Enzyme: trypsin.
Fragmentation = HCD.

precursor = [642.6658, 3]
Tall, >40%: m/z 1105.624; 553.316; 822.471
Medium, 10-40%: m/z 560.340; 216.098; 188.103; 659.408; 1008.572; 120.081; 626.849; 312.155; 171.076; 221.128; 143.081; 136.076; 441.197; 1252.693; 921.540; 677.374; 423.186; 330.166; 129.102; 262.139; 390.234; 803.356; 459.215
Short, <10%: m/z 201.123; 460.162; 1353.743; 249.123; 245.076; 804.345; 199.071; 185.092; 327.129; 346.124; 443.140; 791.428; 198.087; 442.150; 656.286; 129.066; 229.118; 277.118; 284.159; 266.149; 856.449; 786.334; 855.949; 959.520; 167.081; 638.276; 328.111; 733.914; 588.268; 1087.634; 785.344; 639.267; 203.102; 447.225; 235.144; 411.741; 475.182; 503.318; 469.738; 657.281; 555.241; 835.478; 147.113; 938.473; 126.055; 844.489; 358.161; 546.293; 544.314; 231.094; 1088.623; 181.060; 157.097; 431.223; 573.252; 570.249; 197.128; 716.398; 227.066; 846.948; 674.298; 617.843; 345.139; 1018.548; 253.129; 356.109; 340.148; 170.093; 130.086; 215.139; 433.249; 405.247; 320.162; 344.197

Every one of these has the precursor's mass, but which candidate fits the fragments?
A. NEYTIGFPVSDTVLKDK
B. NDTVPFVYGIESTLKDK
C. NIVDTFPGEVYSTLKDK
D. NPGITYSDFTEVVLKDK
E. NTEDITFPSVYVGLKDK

Choice E, NTEDITFPSVYVGLKDK. Matched b and y ions: 4 for A, 6 for B, 4 for C, 4 for D and 24 for E.

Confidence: 0.99
Peaks accounted for:
- imm(F), 120.081
- y1-H2O+, 129.102
- y1-NH3+, 130.086
- imm(Y), 136.076
- y1+, 147.113
- int VG, 157.097
- int PS-H2O, 167.081
- int PS, 185.092
- a2+, 188.103
- int IT-H2O, 197.128
- b2-H2O+, 198.087
- b2-NH3+, 199.071
- int DI-CO, 201.123
- int IT, 215.139
- b2+, 216.098
- int TF-CO, 221.128
- int ED-H2O, 227.066
- int DI, 229.118
- int ED, 245.076
- int TF, 249.123
- y2+, 262.139
- int PSV-H2O, 266.149
- int PSV, 284.159
- int DIT-H2O, 312.155
- int YVG, 320.162
- b3-H2O+, 327.129
- b3-NH3+, 328.111
- int DIT, 330.166
- int EDI-H2O, 340.148
- b3+, 345.139
- int TED, 346.124
- int EDI, 358.161
- y3+, 390.234
- y7++, 411.741
- b4-NH3+, 443.140
- int PSVY, 447.225
- b4+, 460.162
- y4+, 503.318
- y10-H2O++, 544.314
- int PSVYV, 546.293
- y10++, 553.316
- b5-H2O+, 555.241
- y5+, 560.340
- b5+, 573.252
- y11-H2O++, 617.843
- y11++, 626.849
- b6-H2O+, 656.286
- y6+, 659.408
- b6+, 674.298
- y12++, 677.374
- y13++, 733.914
- y14++, 791.428
- b7-H2O+, 803.356
- b7-NH3+, 804.345
- y7+, 822.471
- y15-H2O++, 846.948
- y15++, 855.949
- y15++ iso1, 856.449
- y8+, 921.540
- y9+, 1008.572
- y10+, 1105.624
- y11+, 1252.693
- y12+, 1353.743